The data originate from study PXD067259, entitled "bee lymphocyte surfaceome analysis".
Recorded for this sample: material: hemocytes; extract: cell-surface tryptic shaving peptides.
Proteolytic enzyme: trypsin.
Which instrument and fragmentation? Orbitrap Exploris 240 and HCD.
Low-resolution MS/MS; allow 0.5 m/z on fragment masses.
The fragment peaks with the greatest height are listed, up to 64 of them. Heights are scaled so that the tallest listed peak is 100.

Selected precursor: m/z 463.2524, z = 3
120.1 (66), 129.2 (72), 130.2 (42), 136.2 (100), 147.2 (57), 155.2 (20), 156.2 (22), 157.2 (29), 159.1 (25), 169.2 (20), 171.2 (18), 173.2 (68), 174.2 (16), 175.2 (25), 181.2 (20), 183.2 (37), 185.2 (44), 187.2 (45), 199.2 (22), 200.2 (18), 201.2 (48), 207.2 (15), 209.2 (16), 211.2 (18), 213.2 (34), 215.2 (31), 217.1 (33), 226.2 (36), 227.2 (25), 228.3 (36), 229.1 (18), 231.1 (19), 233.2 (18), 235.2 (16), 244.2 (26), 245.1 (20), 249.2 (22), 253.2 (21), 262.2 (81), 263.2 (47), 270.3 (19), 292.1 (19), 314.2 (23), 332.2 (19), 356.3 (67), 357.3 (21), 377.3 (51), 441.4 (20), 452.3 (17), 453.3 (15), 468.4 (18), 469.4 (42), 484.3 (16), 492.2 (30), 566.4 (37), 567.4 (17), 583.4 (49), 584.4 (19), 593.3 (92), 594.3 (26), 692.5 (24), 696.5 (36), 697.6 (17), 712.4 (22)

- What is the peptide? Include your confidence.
  KGVAINLVTDDDK (prob. 0.99)

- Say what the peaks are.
  129.2 is y1-H2O | 147.2 is y1 | 235.2 is b5²⁺ | 244.2 is y2-H2O | 262.2 is y2 | 356.3 is b4 | 357.3 is b4 isotope | 377.3 is y3 | 441.4 is a5 | 469.4 is b5 | 492.2 is y4 | 583.4 is b6 | 584.4 is b6 isotope | 593.3 is y5 | 594.3 is y5 isotope | 692.5 is y6 | 696.5 is b7 | 697.6 is b7 isotope

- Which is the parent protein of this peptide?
  Eukaryotic initiation factor 4A (411989, A0A7M7R795), residues 386 to 398.

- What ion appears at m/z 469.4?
  The peak at m/z 469.4 is assigned to b5, which represents the first 5 residues (KGVAI), charge 1+.

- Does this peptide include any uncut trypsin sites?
  1 missed, following K1.